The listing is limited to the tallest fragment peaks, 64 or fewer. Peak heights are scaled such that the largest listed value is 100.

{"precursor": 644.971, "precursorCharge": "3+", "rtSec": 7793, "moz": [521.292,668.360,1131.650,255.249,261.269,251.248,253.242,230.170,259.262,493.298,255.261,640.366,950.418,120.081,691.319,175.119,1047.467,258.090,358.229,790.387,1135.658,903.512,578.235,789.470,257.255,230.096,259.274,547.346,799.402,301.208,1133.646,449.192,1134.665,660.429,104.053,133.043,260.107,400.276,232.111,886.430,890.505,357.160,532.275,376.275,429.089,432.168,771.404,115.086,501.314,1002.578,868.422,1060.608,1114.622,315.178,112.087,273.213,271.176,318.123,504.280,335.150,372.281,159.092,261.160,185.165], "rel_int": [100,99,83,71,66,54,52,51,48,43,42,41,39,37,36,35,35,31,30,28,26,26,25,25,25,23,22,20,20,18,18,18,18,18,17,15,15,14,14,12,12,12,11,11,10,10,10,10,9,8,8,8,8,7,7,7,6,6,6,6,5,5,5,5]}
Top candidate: [TMT6plex]-AGYFMSPC[Carbamidomethyl]VLENC[Carbamidomethyl]R
Probability correct: 99%
Modified residues: a TMT 6/10/11-plex tag on the N-terminus, carbamidomethylation on C8 and carbamidomethylation on C13 | Chemical formula: C80[13C]4H130N21[15N]O24S3 | Monoisotopic mass: 1931.8895 Da | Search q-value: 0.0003 | From protein: Aldehyde dehydrogenase 9 family, member A1a, tandem duplicate 2 (A0A3Q2CWT6) | Organism: Cyprinodon variegatus | Order not shown by the fragments: none
Marked peaks: 521.292: b3, 668.360: b4, 230.170: tag ion, 493.298: a3, 640.366: a4, 950.418: y7, 120.081: imm F, 691.319: y5, 175.119: y1, 1047.467: y8, 358.229: b2, 790.387: y6, 578.235: y4, 799.402: b5, 301.208: b1, 449.192: y3, 104.053: imm M, 133.043: imm C(cam), 886.430: b6, 357.160: int PC[Carbamidomethyl]V, 432.168: y3-NH3, 771.404: a5, 868.422: b6-H2O, 112.087: imm R-NH3, 273.213: a1, 318.123: y2-NH3, 335.150: y2

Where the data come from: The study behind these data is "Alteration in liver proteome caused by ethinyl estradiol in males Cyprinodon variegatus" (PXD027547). Species sampled: Cyprinodon variegatus. Recorded for this sample: run type: fraction series; material: liver; sex: male; TMT mix: 5 ethinyl estradiol 100 ng/L pools and 5 solvent control (DMSO) pools; time: 7 days exposure. The protein sample was treated with trypsin for digestion. Mass spectrometer used: LTQ Orbitrap Elite.